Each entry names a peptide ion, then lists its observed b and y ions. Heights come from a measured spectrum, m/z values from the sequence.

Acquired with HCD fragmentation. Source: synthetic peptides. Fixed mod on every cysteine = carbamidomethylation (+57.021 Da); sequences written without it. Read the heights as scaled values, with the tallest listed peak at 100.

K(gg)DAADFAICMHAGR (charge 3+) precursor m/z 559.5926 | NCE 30
'175.119': 5 = y1
'220.622': 8 = y4^2+
'232.140': 10 = y2
'286.142': 10 = y5^2+
'303.178': 20 = y3
'358.172': 16 = b2
'366.157': 26 = y6^2+
'381.674': 2 = b6^2+
'417.193': 3 = b7^2+
'422.699': 20 = y7^2+
'429.209': 9 = b3
'440.236': 38 = y4
'458.218': 14 = y8^2+
'500.246': 5 = b4
'531.752': 19 = y9^2+
'571.277': 38 = y5
'589.266': 19 = y10^2+
'615.273': 16 = b5
'624.784': 26 = y11^2+
'660.303': 38 = y12^2+
'687.800': 1 = b11^2+
'717.816': 28 = y13^2+
'723.319': 4 = b12^2+
'731.308': 100 = y6
'762.342': 18 = b6
'833.379': 34 = b7
'844.392': 39 = y7
'915.429': 20 = y8
'946.463': 9 = b8
'1062.497': 5 = y9
'1177.524': 4 = y10

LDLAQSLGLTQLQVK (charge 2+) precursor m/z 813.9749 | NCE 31
'147.113': 16 = y1
'229.118': 33 = b2
'246.181': 13 = y2
'342.202': 42 = b3
'374.240': 17 = y3
'413.239': 19 = b4
'487.324': 16 = y4
'541.298': 11 = b5
'607.859': 3 = y11^2+
'615.382': 10 = y5
'628.330': 9 = b6
'716.430': 33 = y6
'741.414': 3 = b7
'798.436': 4 = b8
'829.514': 16 = y7
'886.536': 100 = y8
'911.520': 3 = b9
'999.620': 35 = y9
'1086.652': 66 = y10
'1140.626': 3 = b11
'1214.710': 25 = y11
'1285.747': 16 = y12
'1398.832': 2 = y13

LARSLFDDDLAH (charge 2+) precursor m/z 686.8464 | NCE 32
'156.077': 100 = y1
'185.128': 2 = b2
'227.114': 30 = y2
'340.198': 6 = y3
'341.230': 2 = b3
'402.224': 2 = b7^2+
'428.262': 3 = b4
'455.225': 3 = y4
'459.738': 2 = b8^2+
'517.251': 8 = b9^2+
'541.346': 5 = b5
'570.252': 4 = y5
'685.279': 2 = y6
'688.414': 4 = b6
'803.441': 10 = b7
'832.347': 3 = y7
'918.468': 12 = b8
'1033.495': 50 = b9
'1146.579': 16 = b10
'1217.616': 42 = b11

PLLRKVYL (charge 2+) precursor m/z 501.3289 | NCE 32
'132.102': 23 = y1
'211.144': 32 = b2
'295.165': 62 = y2
'304.716': 11 = b5^2+
'354.250': 41 = b6^2+
'435.782': 84 = b7^2+
'452.803': 14 = y7^2+
'480.329': 13 = b4
'522.329': 4 = y4
'608.424': 49 = b5
'678.430': 19 = y5
'707.493': 82 = b6
'791.514': 100 = y6
'870.556': 15 = b7
'904.598': 78 = y7

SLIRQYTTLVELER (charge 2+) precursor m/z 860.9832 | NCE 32
'175.119': 100 = y1
'201.123': 28 = b2
'304.162': 9 = y2
'314.207': 4 = b3
'417.246': 54 = y3
'470.309': 34 = b4
'538.809': 4 = b9^2+
'546.288': 14 = y4
'588.343': 7 = b10^2+
'598.367': 4 = b5
'645.357': 11 = y5
'652.864': 8 = b11^2+
'704.383': 10 = y11^2+
'758.441': 13 = y6
'761.430': 9 = b6
'817.467': 2 = y13^2+
'859.488': 21 = y7
'862.478': 5 = b7
'960.536': 31 = y8
'963.526': 16 = b8
'1076.610': 25 = b9
'1123.599': 34 = y9
'1175.678': 21 = b10
'1251.658': 46 = y10
'1304.721': 45 = b11
'1417.805': 4 = b12
'1546.848': 25 = b13

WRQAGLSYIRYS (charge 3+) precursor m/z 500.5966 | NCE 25
'106.050': 2 = y1
'269.113': 3 = y2
'269.653': 3 = y4^2+
'271.645': 1 = b4^2+
'300.156': 10 = b5^2+
'351.184': 14 = y5^2+
'356.698': 9 = b6^2+
'394.701': 15 = y6^2+
'400.214': 15 = b7^2+
'425.214': 25 = y3
'451.243': 2 = y7^2+
'471.246': 5 = b3
'481.746': 2 = b8^2+
'538.298': 100 = y4
'542.283': 6 = b4
'599.305': 60 = b5
'616.338': 8 = b10^2+
'657.352': 6 = y11^2+
'697.870': 3 = b11^2+
'701.362': 69 = y5
'712.389': 59 = b6
'788.394': 90 = y6
'799.421': 22 = b7
'901.478': 5 = y7
'958.499': 2 = y8
'962.484': 6 = b8

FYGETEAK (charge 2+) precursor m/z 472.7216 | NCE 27
'147.113': 2 = y1
'218.150': 11 = y2
'311.139': 16 = b2
'347.193': 2 = y3
'368.160': 2 = b3
'399.187': 4 = y7^2+
'448.240': 8 = y4
'577.283': 3 = y5
'634.304': 100 = y6
'797.368': 24 = y7

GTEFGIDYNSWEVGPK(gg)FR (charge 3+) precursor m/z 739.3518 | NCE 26
'159.076': 22 = b2
'175.119': 8 = y1
'288.119': 27 = b3
'322.187': 9 = y2
'331.193': 9 = y4^2+
'359.703': 12 = y5^2+
'409.238': 8 = y6^2+
'435.187': 7 = b4
'473.759': 2 = y7^2+
'492.209': 7 = b5
'564.325': 2 = y3
'566.799': 2 = y8^2+
'605.293': 9 = b6
'610.315': 2 = y9^2+
'661.378': 37 = y4
'667.336': 2 = y10^2+
'718.399': 100 = y5
'748.868': 5 = y11^2+
'806.381': 10 = y12^2+
'817.468': 40 = y6
'862.923': 3 = y13^2+
'891.434': 9 = y14^2+
'946.510': 24 = y7
'947.934': 1 = b16^2+
'964.968': 4 = y15^2+
'1021.468': 6 = b17^2+
'1084.458': 2 = b10
'1132.590': 9 = y8
'1219.622': 7 = y9
'1270.537': 1 = b11
'1333.665': 3 = y10

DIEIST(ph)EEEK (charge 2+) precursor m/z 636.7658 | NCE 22
'147.113': 16 = y1
'229.118': 87 = b2
'276.155': 15 = y2
'358.161': 90 = b3
'471.245': 30 = b4
'522.710': 37 = y8^2+
'534.241': 7 = y4
'558.277': 8 = b5
'715.255': 12 = y5
'802.287': 100 = y6
'915.371': 89 = y7
'1044.413': 93 = y8

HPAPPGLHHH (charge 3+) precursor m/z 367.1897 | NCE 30
'156.077': 95 = y1
'202.108': 5 = b4^2+
'215.601': 18 = y3^2+
'235.119': 48 = b2
'272.143': 4 = y4^2+
'293.136': 34 = y2
'300.654': 3 = y5^2+
'306.156': 66 = b3
'349.180': 47 = y6^2+
'397.706': 100 = y7^2+
'403.209': 37 = b4
'404.217': 10 = b8^2+
'430.195': 22 = y3
'433.225': 4 = y8^2+
'472.746': 4 = b9^2+
'481.751': 4 = y9^2+
'543.279': 11 = y4
'557.283': 13 = b6
'600.300': 26 = y5
'670.367': 12 = b7
'697.353': 57 = y6
'794.406': 22 = y7
'807.426': 7 = b8
'865.443': 4 = y8

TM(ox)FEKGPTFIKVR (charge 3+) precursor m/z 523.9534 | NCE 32
'175.119': 10 = y1
'201.645': 1 = y3^2+
'249.090': 22 = b2
'258.187': 5 = y4^2+
'274.187': 9 = y2
'331.721': 6 = y5^2+
'396.159': 4 = b3
'402.282': 33 = y3
'404.189': 2 = b7^2+
'430.771': 6 = y7^2+
'454.713': 1 = b8^2+
'459.282': 14 = y8^2+
'515.366': 28 = y4
'523.329': 50 = y9^2+
'525.201': 2 = b4
'587.851': 20 = y10^2+
'661.385': 100 = y11^2+
'662.435': 23 = y5
'710.318': 3 = b6
'734.903': 13 = y12^2+
'763.482': 9 = y6
'860.535': 13 = y7
'908.418': 2 = b8
'917.557': 30 = y8
'1045.652': 5 = y9
'1055.487': 2 = b9